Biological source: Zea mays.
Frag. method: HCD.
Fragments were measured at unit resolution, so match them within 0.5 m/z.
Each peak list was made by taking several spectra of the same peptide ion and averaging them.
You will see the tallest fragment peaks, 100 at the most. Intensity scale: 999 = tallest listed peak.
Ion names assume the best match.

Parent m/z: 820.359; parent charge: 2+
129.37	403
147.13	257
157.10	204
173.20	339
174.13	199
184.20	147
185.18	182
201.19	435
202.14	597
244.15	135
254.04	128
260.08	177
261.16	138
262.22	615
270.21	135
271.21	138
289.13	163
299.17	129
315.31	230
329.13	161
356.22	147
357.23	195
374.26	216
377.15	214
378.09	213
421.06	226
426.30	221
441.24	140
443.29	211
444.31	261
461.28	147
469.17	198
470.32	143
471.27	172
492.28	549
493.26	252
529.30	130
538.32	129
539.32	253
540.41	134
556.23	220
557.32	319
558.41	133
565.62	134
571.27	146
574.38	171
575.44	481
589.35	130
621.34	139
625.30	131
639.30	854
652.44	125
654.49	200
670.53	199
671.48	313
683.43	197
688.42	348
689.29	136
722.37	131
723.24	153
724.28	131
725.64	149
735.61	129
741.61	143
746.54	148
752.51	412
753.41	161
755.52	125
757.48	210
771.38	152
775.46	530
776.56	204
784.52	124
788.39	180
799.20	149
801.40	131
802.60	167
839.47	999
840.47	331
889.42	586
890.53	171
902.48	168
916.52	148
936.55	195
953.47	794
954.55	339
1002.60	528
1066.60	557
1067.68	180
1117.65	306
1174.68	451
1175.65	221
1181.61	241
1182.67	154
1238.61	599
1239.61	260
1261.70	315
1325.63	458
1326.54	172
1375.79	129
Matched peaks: 147.13 y1+ | 262.22 y2+ | 377.15 y3+ | 492.28 y4+ | 639.30 y5+ | 752.51 y6+ | 839.47 y7+ | 953.47 y8+ | 1066.60 y9+ | 1181.61 y10+ | 1238.61 y11+ | 1325.63 y12+ | 201.19 b2+ | 315.31 b3+ | 574.38 b6+ | 801.40 b8+ | 621.34 y5-H2O+ | 441.24 b5-H2O+ | 556.23 b6-H2O+ | 557.32 b6-NH3+ | 784.52 b8-NH3+ | 173.20 a2+ | 374.26 a4+ | 558.41 b6-NH3+ isotope | 753.41 y6+ isotope | 840.47 y7+ isotope | 954.55 y8+ isotope | 1067.68 y9+ isotope | 1182.67 y10+ isotope | 1239.61 y11+ isotope | 1326.54 y12+ isotope
Peptide call: LSNSGDLNSLM[+15.9949]DDDK
Chance of being right: 99%
Alternative assignments: none in contention
Modified residues: oxidation on M11; Theoretical neutral mass: 1638.7043 Da; Backbone bonds with an ion: 13 of 14; Stretches of unproven order: L1-S2